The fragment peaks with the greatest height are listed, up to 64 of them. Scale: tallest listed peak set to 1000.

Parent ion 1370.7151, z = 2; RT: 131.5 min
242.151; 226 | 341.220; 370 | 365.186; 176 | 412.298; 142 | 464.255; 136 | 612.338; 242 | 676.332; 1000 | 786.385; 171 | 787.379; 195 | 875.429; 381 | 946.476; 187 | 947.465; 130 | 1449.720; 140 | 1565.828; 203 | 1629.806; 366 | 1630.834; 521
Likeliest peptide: GLAVVSDDGALIAAIDEALAAQPDVM[Oxidation]AK
Assignment confidence: 90%
Could also be: none found
Formula: C118H198N30O42S | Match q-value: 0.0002
Fragment annotation: 365.186: y3 +M[Oxidation]AK | 464.255: y4 +V | 676.332: y6 +PD | 875.429: y8 +AQ | 946.476: y9 +A | 1629.806: y16 | 242.151: b3 +GLA | 341.220: b4 +V | 612.338: y6-CH4SO | 786.385: y7-H2O | 787.379: y7-NH3 | 1565.828: y16-CH4SO

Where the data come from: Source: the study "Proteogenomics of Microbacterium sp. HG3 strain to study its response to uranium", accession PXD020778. Material from Microbacterium sp. was analysed. Sample details: strain: HG3. Protease for the digest: trypsin. Acquisition was done on Q Exactive HF.